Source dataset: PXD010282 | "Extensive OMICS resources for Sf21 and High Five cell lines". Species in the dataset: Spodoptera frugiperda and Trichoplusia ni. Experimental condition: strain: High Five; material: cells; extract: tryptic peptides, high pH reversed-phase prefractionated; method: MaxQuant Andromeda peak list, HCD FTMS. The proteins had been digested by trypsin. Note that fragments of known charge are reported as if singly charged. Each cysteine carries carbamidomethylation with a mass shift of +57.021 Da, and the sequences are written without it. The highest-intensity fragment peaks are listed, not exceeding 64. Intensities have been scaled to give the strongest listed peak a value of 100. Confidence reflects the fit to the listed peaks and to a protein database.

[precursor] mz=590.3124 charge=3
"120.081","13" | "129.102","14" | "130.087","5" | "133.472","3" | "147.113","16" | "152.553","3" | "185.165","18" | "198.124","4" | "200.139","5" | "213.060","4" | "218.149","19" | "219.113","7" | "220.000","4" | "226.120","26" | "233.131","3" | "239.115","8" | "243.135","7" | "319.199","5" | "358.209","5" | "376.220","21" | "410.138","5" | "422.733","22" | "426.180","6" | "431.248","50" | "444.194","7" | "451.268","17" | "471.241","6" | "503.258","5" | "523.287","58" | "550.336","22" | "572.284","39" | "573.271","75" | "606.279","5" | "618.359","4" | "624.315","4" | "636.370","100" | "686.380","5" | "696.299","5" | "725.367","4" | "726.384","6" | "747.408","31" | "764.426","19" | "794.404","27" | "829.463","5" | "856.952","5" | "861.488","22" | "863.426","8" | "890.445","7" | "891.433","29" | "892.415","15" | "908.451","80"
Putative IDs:
#1 VLTHVEDNPQLFGTAK, 0.99
Calculated monoisotopic mass: 1767.9155 Da
Share of listed intensity explained: 74%
Source protein: tRNA (guanine(26)-N(2))-dimethyltransferase (LOC113493799, A0A7E5VH22)
Identified fragments:
120.081,imm(F)
129.102,y1-H2O
130.087,y1-NH3
147.113,y1
185.165,a2
198.124,internal-PQ-CO
200.139,y2-H2O
218.149,y2
226.120,internal-PQ
239.115,internal-TH
319.199,y3
358.209,y4-H2O
376.220,y4
422.733,y8-NH3 2+
431.248,y8 2+
451.268,b4
503.258,b9 2+
523.287,y5
550.336,b5
618.359,y6-H2O
636.370,y6
747.408,y7-NH3
764.426,y7
794.404,b7
861.488,y8
890.445,b8-H2O
891.433,b8-NH3
908.451,b8